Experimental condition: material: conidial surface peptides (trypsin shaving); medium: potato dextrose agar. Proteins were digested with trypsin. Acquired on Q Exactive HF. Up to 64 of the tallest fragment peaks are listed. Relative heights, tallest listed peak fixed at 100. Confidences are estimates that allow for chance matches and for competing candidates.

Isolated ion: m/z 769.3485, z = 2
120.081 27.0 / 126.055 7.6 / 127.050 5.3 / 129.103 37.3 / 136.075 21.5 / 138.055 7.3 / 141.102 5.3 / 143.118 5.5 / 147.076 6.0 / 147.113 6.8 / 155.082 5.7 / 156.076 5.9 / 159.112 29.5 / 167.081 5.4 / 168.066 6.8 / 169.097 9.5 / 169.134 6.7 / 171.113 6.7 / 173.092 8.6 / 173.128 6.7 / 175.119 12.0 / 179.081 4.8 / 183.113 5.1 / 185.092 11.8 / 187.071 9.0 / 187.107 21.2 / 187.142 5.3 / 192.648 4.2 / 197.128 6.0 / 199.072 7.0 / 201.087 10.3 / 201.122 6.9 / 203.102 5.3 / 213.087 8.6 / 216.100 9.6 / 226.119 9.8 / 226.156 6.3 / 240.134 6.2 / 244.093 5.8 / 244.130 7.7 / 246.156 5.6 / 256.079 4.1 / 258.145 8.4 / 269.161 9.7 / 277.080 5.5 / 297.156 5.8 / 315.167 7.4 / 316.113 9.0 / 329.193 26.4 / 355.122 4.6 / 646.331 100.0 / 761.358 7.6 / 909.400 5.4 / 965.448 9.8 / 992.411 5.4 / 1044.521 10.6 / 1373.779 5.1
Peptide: SVAEDAGFDPGYPGR
Confidence: near certain
Modifications: none; Molecular formula: C67H96N18O24; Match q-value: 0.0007
Peaks accounted for:
120.081 27.0 [immonium F] / 126.055 7.6 [?] / 127.050 5.3 [?] / 129.103 37.3 [?] / 136.075 21.5 [immonium Y] / 138.055 7.3 [?] / 141.102 5.3 [?] / 143.118 5.5 [int. VA-CO] / 147.076 6.0 [?] / 147.113 6.8 [?] / 155.082 5.7 [int. PG] / 156.076 5.9 [?] / 159.112 29.5 [a2] / 167.081 5.4 [?] / 168.066 6.8 [?] / 169.097 9.5 [b2-H2O] / 169.134 6.7 [?] / 171.113 6.7 [int. VA] / 173.092 8.6 [int. AE-CO] / 173.128 6.7 [?] / 175.119 12.0 [y1] / 179.081 4.8 [?] / 183.113 5.1 [?] / 185.092 11.8 [int. DP-CO] / 187.071 9.0 [int. DA] / 187.107 21.2 [b2] / 187.142 5.3 [?] / 192.648 4.2 [?] / 197.128 6.0 [?] / 199.072 7.0 [?] / 201.087 10.3 [int. AE] / 201.122 6.9 [?] / 203.102 5.3 [?] / 213.087 8.6 [int. DP] / 216.100 9.6 [?] / 226.119 9.8 [?] / 226.156 6.3 [?] / 240.134 6.2 [b3-H2O] / 244.093 5.8 [int. DAG] / 244.130 7.7 [?] / 246.156 5.6 [?] / 256.079 4.1 [?] / 258.145 8.4 [b3] / 269.161 9.7 [?] / 277.080 5.5 [?] / 297.156 5.8 [?] / 315.167 7.4 [?] / 316.113 9.0 [int. AED] / 329.193 26.4 [y3] / 355.122 4.6 [?] / 646.331 100.0 [y6] / 761.358 7.6 [y7] / 909.400 5.4 [?] / 965.448 9.8 [y9] / 992.411 5.4 [?] / 1044.521 10.6 [?] / 1373.779 5.1 [?]